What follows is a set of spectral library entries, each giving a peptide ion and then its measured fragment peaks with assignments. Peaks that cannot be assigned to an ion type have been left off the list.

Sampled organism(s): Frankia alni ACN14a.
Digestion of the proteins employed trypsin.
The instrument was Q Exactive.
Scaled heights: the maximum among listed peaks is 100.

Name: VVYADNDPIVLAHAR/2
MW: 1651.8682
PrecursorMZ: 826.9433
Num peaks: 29
136.076 29 imm. Y
171.149 29 a2
175.119 19 y1
199.144 28 b2
207.113 9 internal YA-CO
235.107 9 internal YA
246.156 7 y2
334.176 4 internal VYA
345.104 5 internal DND
350.134 11 internal YAD
362.208 12 b3
383.215 11 y3
416.140 6 internal ADND
438.775 8 y8++
454.252 19 y4
567.338 22 y5
646.340 3 y12++
666.405 16 y6
719.363 3 y13-NH3++
727.873 4 y13++
728.380 5 y13++ M+1
779.491 6 y7
859.523 3 y8-NH3
876.542 100 y8
991.571 13 y9
1105.609 14 y10
1220.641 20 y11
1291.675 17 y12
1454.729 15 y13
Assignment confidence: secure

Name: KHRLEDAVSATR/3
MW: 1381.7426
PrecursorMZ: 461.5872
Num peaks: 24
101.108 3 a1
110.071 5 imm. H
112.087 5 imm. R-NH3
157.108 7 y1-H2O
158.092 5 y1-NH3
175.119 17 y1
259.140 3 y2-NH3
347.204 10 y3
381.697 9 b6-NH3++
390.210 7 b6++
425.730 12 b7++
434.235 60 y4
455.916 18 precursor-NH3+++
475.263 5 b8++
533.304 14 y5
559.302 13 y10++
604.340 49 y6
619.319 10 y11-NH3++
627.831 100 y11++
719.372 7 y7
779.413 5 b6
833.427 5 b7-NH3
850.456 8 b7
961.506 6 y9
Assignment confidence: secure